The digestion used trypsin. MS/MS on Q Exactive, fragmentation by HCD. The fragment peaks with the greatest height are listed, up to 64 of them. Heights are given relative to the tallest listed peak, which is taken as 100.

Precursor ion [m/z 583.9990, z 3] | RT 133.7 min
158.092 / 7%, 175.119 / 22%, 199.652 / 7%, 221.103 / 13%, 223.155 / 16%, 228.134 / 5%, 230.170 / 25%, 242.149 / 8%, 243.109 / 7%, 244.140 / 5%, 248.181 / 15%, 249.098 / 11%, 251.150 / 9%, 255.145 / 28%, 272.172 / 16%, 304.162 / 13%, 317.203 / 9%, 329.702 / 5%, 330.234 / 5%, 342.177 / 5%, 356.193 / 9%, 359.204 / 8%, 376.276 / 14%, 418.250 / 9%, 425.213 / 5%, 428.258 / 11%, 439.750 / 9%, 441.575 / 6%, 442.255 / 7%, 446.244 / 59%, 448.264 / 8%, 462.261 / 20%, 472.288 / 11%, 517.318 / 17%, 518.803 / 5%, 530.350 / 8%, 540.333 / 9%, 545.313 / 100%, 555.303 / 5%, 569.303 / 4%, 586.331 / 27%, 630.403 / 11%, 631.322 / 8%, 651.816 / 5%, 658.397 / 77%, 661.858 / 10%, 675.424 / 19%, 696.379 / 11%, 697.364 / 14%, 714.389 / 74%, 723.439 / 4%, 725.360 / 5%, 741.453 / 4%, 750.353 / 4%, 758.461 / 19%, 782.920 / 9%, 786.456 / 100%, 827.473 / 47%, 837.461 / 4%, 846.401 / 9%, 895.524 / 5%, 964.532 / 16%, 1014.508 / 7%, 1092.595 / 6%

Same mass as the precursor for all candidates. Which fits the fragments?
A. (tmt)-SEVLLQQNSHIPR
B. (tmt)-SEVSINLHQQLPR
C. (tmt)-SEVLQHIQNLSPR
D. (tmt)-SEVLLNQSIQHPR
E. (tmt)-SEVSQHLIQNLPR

Pick C, (tmt)-SEVLQHIQNLSPR.

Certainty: high
Peak labels:
158.092 y1-NH3
175.119 y1
223.155 int. HI-CO
228.134 y4-NH3++
230.170 cleaved tag
242.149 int. LQ
243.109 int. QN
251.150 int. HI
255.145 y2-NH3
272.172 y2
317.203 b1
342.177 y3-NH3
356.193 int. IQN
359.204 y3
418.250 a2
446.244 b2
462.261 b6++
472.288 y4
517.318 a3
518.803 b7++
545.313 b3
569.303 y5-NH3
586.331 y5
630.403 a4
658.397 b4
696.379 y6-H2O
697.364 y6-NH3
714.389 y6
758.461 a5
786.456 b5
827.473 y7
964.532 y8
1092.595 y9